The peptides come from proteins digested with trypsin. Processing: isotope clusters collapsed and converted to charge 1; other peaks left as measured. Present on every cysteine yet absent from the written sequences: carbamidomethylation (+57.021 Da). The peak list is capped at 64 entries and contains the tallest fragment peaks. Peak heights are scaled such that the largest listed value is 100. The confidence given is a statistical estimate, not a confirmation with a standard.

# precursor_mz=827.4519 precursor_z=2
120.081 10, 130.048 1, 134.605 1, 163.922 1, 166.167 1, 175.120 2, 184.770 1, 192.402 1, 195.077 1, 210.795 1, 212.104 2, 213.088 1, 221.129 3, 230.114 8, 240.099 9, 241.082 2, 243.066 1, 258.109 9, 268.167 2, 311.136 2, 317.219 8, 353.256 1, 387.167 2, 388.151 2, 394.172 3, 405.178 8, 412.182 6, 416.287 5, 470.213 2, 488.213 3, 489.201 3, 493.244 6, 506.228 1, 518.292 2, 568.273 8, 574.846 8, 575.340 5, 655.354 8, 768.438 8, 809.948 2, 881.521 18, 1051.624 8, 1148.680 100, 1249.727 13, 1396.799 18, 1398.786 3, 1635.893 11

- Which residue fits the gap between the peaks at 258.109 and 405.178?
  Gap: 147.069 | Match: phenylalanine (F) | Residue mass: 147.068

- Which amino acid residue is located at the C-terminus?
  That is arginine (R).

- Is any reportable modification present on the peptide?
  No, none.

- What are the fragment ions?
  1148.680 -> y10; 881.521 -> y7; 1396.799 -> y12; 1249.727 -> y11; 120.081 -> Imm-F; 258.109 -> b2; 240.099 -> b2-H2O; 768.438 -> y6; 655.354 -> y5; 574.846 -> y10(2+); 1051.624 -> y9; 405.178 -> b3; 230.114 -> a2; 489.201 -> b4-NH3; 488.213 -> b4-H2O; 241.082 -> b2-NH3; 268.167 -> int(PGI); 387.167 -> b3-H2O; 175.120 -> y1; 518.292 -> y4; 388.151 -> b3-NH3; 506.228 -> b4

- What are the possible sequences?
  1. QEFTPGIILHTLER, probability 99%

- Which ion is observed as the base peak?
  The identity of the m/z 1148.680 peak is y10: the last 10 residues (PGIILHTLER), charge 1+.